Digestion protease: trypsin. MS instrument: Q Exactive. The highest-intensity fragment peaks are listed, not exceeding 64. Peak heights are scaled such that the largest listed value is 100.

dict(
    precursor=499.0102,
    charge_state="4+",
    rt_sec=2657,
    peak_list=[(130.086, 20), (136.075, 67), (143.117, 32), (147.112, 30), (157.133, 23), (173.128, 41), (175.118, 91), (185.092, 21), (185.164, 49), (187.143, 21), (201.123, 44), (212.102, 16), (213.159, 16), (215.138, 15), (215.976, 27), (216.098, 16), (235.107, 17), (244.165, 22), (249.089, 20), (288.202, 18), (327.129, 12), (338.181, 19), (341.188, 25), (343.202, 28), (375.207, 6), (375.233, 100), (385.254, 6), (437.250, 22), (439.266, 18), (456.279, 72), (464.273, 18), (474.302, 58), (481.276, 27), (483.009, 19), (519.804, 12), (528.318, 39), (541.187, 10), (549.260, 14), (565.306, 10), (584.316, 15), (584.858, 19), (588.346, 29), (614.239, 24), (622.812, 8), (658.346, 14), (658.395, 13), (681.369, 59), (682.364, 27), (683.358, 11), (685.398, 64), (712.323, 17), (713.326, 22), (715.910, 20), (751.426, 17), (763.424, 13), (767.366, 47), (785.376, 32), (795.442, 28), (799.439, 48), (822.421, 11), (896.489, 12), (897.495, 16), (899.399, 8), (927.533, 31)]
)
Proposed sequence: M[Oxidation]ETNADFLKKNPNVSIR - very high
Modifications: oxidation on M1
Molecular formula: C85H141N25O28S
Monoisotopic mass: 1992.0099 Da
Explained intensity: 40%
Bond coverage: 13 of 16
Peaks accounted for: 375.233 (y3), 175.118 (y1), 685.398 (y6), 474.302 (y4), 799.439 (y7), 528.318 (y9++), 927.533 (y8), 588.346 (y5), 343.202 (y6++), 614.239 (b6-CH4SO), 715.910 (y12++), 249.089 (a2), 584.858 (y10++), 483.009 (precursor-CH4SO++++), 439.266 (y11+++), 288.202 (y2), 464.273 (y8++), 751.426 (y13++), 658.395 (y11++), 519.804 (y9-NH3++)